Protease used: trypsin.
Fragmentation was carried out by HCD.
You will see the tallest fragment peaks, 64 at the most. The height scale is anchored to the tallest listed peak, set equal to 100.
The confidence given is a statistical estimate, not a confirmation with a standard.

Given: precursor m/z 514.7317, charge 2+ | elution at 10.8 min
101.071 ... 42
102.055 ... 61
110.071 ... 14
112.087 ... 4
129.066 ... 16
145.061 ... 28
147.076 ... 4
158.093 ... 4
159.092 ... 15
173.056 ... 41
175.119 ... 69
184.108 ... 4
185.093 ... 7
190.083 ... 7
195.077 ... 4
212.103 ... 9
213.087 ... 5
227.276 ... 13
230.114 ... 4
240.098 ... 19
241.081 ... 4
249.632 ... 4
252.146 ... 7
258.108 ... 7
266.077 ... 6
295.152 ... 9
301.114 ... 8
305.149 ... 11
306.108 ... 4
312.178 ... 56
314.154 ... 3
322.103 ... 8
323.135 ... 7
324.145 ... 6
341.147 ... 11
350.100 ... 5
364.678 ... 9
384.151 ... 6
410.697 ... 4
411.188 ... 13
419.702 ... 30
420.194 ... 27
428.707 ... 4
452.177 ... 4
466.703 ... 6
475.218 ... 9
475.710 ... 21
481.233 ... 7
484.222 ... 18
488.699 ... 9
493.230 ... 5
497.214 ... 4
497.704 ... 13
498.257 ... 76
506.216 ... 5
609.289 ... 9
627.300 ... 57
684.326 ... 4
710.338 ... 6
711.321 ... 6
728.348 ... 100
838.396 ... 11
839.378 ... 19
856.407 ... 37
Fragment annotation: y1 +R 175.119; y2 +H 312.178; y3 +W 498.257; y4 +E 627.300; y4++ 314.154; y5 +T 728.348; y5++ 364.678; y6 +Q 856.407; y6++ 428.707; b1 +(carb)-E 173.056; b2 +Q 301.114; y1-NH3 158.093; y2-NH3 295.152; y3-NH3 481.233; y4-H2O 609.289; y4-H2O++ 305.149; y5-H2O 710.338; y5-NH3 711.321; y6-H2O 838.396; y6-NH3 839.378; y6-H2O++ 419.702; y6-NH3++ 420.194; b3-H2O 384.151; a1 145.061; prec-NH3++ 506.216; int. QT-H2O 212.103; int. QT 230.114; int. WH 324.145; imm Q 101.071; imm E 102.055; imm H 110.071; imm R-NH3 112.087; imm W 159.092
Ranking:
1. (carb)-EQTEWHR, good
Modifications: carbamylation on the N-terminus; Molecular formula: C43H61N15O15; Share of listed intensity explained: 76%; Cleavages seen: 6 of 6; Neutral mass: 1027.449 Da